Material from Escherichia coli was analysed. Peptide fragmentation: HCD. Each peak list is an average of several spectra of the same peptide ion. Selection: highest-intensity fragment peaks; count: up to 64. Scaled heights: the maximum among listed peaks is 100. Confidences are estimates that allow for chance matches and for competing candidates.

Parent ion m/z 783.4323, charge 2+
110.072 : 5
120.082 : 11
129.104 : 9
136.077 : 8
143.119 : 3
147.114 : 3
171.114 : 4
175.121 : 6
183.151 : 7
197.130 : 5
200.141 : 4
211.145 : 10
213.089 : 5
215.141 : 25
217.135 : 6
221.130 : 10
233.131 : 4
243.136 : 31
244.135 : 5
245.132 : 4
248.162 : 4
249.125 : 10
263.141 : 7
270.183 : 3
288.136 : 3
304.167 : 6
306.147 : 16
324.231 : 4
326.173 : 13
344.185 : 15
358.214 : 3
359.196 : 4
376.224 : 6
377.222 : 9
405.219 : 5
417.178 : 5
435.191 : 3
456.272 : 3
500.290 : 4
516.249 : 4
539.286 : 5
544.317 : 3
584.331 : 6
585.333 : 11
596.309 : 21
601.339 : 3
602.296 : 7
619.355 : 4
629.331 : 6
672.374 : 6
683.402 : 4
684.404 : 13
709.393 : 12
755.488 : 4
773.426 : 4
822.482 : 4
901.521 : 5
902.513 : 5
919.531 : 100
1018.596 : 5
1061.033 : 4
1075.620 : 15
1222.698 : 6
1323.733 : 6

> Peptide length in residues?
It contains 14 residues.

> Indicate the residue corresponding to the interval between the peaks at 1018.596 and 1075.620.
The match is glycine (G): gap 57.024, residue mass 57.021.

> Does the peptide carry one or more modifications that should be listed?
No reportable modification.

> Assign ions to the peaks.
147.114 is y1 | 248.162 is y2 | 376.224 is y3 | 539.286 is y4 | 596.309 is y5 | 709.393 is y6 | 822.482 is y7 | 919.531 is y8 | 1018.596 is y9 | 1075.620 is y10 | 1222.698 is y11 | 1323.733 is y12 | 243.136 is b2 | 344.185 is b3 | 129.104 is y1-H2O | 358.214 is y3-H2O | 359.196 is y3-NH3 | 901.521 is y8-H2O | 902.513 is y8-NH3 | 326.173 is b3-H2O | 629.331 is b6-H2O | 215.141 is a2 | 143.119 is internal IG-CO | 171.114 is internal IG | 183.151 is internal PL-CO | 197.130 is internal VP | 211.145 is internal PL | 221.130 is internal TF-CO | 249.125 is internal TF | 288.136 is internal TFG-H2O | 304.167 is internal FGV | 306.147 is internal TFG | 324.231 is internal PLI | 405.219 is internal TFGV | 435.191 is internal ETFG | 544.317 is internal PLIGY | 672.374 is internal PLIGYQ | 120.082 is Imm-F | 136.077 is Imm-Y | 244.135 is b2 13C

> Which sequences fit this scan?
LETFGVPLIGYQTK [99%]

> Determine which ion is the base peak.
It is y8 at m/z 919.531: the last 8 residues (PLIGYQTK), charge 1+.